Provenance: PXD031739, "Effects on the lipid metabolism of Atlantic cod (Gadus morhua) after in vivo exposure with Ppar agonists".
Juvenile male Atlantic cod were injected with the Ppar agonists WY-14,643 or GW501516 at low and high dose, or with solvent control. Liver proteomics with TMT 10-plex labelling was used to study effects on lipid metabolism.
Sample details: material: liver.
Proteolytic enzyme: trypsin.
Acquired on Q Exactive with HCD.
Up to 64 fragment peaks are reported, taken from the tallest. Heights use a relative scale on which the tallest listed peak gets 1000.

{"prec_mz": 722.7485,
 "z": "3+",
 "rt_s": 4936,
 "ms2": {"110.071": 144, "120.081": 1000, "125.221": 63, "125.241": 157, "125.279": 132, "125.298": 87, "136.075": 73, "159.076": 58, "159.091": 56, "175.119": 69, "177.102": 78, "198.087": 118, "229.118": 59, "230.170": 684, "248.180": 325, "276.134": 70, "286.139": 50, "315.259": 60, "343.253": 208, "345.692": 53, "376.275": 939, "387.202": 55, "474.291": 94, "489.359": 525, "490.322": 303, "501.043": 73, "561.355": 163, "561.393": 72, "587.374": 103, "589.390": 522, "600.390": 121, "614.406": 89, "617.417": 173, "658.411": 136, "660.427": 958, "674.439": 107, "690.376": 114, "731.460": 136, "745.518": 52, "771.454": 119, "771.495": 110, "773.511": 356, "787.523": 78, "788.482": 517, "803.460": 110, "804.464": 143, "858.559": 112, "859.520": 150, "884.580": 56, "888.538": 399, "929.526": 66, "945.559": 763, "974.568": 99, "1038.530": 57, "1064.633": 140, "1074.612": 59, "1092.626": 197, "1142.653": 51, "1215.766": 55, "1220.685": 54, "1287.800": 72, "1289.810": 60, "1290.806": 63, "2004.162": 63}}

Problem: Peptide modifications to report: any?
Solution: Yes. Reportable: a TMT 6/10/11-plex tag on the N-terminus, deamidation on N6 and a TMT 6/10/11-plex tag on K16.

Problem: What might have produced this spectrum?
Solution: (tmt)-LFVALN(deam)GFQSAGNQLK(tmt)
Estimated probability: 99%

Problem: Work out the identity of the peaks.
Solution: 120.081 = imm. F; 159.076 = int. SA; 229.118 = int. LN(deam); 230.170 = cleaved tag; 276.134 = int. FQ; 286.139 = int. LN(deam)G; 315.259 = a1; 343.253 = b1; 376.275 = y1; 489.359 = y2; 490.322 = b2; 561.393 = a3; 589.390 = b3; 600.390 = y3-NH3; 617.417 = y3; 660.427 = b4; 731.460 = y4; 745.518 = a5; 771.454 = y5-NH3; 773.511 = b5; 788.482 = y5; 859.520 = y6; 888.538 = b6; 929.526 = y7-NH3; 945.559 = b7; 1064.633 = a8; 1074.612 = y8; 1092.626 = b8; 1220.685 = b9